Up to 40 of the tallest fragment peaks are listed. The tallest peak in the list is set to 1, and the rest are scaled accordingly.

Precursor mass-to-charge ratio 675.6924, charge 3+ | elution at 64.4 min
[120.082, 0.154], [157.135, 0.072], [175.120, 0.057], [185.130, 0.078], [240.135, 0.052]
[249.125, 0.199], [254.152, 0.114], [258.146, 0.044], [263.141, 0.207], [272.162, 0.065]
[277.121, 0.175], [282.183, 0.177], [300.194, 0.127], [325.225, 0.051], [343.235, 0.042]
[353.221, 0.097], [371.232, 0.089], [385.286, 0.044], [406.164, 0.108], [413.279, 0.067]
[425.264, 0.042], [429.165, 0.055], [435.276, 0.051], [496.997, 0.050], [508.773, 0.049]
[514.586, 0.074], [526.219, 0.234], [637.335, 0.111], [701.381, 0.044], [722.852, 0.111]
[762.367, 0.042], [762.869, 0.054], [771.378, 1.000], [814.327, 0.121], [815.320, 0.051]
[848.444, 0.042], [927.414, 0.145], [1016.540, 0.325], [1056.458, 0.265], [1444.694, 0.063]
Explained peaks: {"y1": 175.120, "y3": 425.264, "y5": 701.381, "y6": 848.444, "y8": 1016.540, "y8^2": 508.773, "y12": 1444.694, "y12^2": 722.852, "y13^2": 771.378, "b2": 185.130, "b3": 272.162, "b4": 371.232, "y13-H2O^2": 762.367, "y13-NH3^2": 762.869, "b3-H2O": 254.152, "b4-H2O": 353.221, "a2": 157.135, "a4": 343.235, "internal ASV-H2O": 240.135, "internal FE-CO": 249.125, "internal ASV": 258.146, "internal FE": 277.121, "internal SVL-H2O": 282.183, "internal SVL": 300.194, "internal PDTD": 429.165, "internal PPDTD": 526.219, "immonium F": 120.082}
Assignment: LASVLPPDTDPAFFEHLR - very high, 99%
Elemental formula: C94H141N23O27
Precursor mass error: +9.2 ppm
Share of listed intensity explained: 73%
Cleavages seen: 10 of 17
Taxon: Homo sapiens
Neutral mass: 2024.055 Da

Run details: Species sampled: Homo sapiens. Fragmentation by HCD.